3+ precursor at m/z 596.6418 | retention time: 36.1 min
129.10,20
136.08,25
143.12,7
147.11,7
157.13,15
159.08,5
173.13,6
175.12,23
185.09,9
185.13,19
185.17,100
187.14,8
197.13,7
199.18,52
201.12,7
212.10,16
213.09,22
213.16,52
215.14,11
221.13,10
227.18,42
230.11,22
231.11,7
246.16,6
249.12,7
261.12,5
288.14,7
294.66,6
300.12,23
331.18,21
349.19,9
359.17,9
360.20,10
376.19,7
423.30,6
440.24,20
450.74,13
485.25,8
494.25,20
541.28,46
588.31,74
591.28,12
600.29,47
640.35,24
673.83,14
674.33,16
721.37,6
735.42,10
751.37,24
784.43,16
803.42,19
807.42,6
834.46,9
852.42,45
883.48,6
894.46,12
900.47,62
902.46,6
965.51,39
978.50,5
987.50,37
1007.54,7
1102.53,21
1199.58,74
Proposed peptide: VLAGTFPDSPYVTGHAR
Confidence in the match: secure
Modifications: none; Chemical formula: C81H122N22O24; Theoretical neutral mass: 1786.9002 Da; Error: +1.9 ppm; Explained intensity: 62%; Backbone bonds with an ion: 12 of 16; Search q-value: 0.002; Observed mass: 1786.904 Da; Residues whose order the peaks leave open: V1-L2, A3-T5, G14-H15
Peak labels: 175.12 y(1)+, 246.16 y(2)+, 440.24 y(4)+, 541.28 y(5)+, 640.35 y(6)+, 803.42 y(7)+, 900.47 y(8)+, 450.74 y(8)++, 987.50 y(9)+, 494.25 y(9)++, 1102.53 y(10)+, 1199.58 y(11)+, 600.29 y(11)++, 673.83 y(12)++, 213.16 b(2)+, 485.25 y(9)-H2O++, 591.28 y(11)-H2O++, 185.17 a(2)+, 894.46 precursor++, 157.13 internal LA-CO, 159.08 internal GT, 173.13 internal VT-CO, 185.09 internal SP, 185.13 internal LA, 201.12 internal VT, 212.10 internal AGT-H2O, 213.09 internal PD, 221.13 internal TF-CO, 230.11 internal AGT, 231.11 internal TF-H2O, 249.12 internal TF, 261.12 internal PY, 300.12 internal PDS, 136.08 immonium Y

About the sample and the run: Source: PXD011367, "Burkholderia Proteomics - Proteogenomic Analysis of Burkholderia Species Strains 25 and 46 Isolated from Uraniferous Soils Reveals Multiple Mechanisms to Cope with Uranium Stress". Organism(s): Burkholderia sp. H5.7(2011). Sample details: strain: SRS-46; genome: SAMN08567954; material: cells; treatment: uranyl nitrate; dose: 1000 µM uranium; time: 1 day; medium: 4 M medium with 0.04% yeast extract. Proteins were cut into peptides with trypsin. The instrument was Q Exactive.